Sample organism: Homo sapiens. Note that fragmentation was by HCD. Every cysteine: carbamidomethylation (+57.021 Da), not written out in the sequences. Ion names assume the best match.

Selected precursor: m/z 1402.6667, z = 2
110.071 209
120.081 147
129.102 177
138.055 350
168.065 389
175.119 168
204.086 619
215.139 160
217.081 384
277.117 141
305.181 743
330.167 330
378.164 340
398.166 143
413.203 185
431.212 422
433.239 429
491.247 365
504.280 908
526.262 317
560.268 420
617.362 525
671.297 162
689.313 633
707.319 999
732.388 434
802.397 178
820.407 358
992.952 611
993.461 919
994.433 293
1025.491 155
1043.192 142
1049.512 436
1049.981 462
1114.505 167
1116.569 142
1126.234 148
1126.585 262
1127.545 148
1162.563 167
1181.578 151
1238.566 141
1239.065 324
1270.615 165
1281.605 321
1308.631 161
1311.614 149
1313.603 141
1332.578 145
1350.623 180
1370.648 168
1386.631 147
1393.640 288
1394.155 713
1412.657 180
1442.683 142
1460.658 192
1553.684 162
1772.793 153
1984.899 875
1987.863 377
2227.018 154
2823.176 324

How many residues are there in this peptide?
Residues: 24.

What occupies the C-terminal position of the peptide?
Lysine, K.

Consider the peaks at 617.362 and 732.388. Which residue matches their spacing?
A gap of 115.026 fits aspartate (D), residue mass 115.027.

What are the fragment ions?
y3 +GTK = 305.181; y4 +Q = 433.239; y5 +A = 504.280; y6 +I = 617.362; y7 +D = 732.388; y17 = 1984.899; y17^2 = 992.952; y19 +EL = 2227.018; b2 +SE = 217.081; b3 +I = 330.167; b4 +T = 431.212; b6 +FE = 707.319; b7 +L = 820.407; y1-H2O = 129.102; y23-NH3^2 = 1350.623; b4-H2O = 413.203; b5-H2O = 560.268; b6-H2O = 689.313; b7-H2O = 802.397; precursor-H2O^2 = 1393.640; precursor-NH3^2 = 1394.155; int IT = 215.139; int FE = 277.117; int TFE = 378.164; int PDNA = 398.166; int EITF = 491.247; int PDNAK = 526.262; imm(F) = 120.081; y17^2 iso1 = 993.461

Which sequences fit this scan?
SEITFELPDNAKQCFYEDIAQGTK (99%)

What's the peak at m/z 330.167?
m/z 330.167 is b3: the first 3 residues (SEI), charge 1+.

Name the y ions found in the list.
y3, y4, y5, y6, y7, y17 and y19.